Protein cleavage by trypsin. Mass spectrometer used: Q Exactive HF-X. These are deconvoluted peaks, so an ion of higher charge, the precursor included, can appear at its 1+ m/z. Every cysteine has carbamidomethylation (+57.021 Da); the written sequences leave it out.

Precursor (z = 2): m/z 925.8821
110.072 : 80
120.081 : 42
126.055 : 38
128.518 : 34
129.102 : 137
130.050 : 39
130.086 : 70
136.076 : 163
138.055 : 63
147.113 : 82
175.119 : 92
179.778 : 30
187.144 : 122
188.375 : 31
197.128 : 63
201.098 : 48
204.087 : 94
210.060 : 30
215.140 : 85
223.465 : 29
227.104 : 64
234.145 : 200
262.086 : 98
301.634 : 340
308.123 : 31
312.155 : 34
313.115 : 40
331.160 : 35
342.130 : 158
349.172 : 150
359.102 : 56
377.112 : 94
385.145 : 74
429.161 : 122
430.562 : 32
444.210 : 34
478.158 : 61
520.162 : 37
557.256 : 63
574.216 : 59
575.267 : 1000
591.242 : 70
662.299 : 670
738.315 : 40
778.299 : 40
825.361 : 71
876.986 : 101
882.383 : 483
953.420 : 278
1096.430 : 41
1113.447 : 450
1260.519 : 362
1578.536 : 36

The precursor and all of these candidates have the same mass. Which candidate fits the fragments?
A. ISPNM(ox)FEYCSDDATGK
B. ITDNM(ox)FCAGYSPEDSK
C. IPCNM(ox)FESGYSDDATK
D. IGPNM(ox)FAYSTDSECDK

Choose B, ITDNM(ox)FCAGYSPEDSK.

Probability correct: 0.99
Fragment annotation: 147.113 [y1], 234.145 [y2], 349.172 [y3], 575.267 [y5], 662.299 [y6], 825.361 [y7], 882.383 [y8], 953.420 [y9], 1113.447 [y10], 1260.519 [y11], 215.140 [b2], 444.210 [b4], 591.242 [b5], 738.315 [b6], 129.102 [y1-H2O], 130.086 [y1-NH3], 331.160 [y3-H2O], 557.256 [y5-H2O], 1096.430 [y10-NH3], 197.128 [b2-H2O], 312.155 [b3-H2O], 574.216 [b5-NH3], 187.144 [a2], 227.104 [internal-PE], 262.086 [internal-NM(ox)], 308.123 [internal-GYS], 342.130 [internal-PED], 377.112 [internal-DNM(ox)], 429.161 [internal-SPED], 478.158 [internal-TDNM(ox)], 120.081 [F immonium], 136.076 [Y immonium]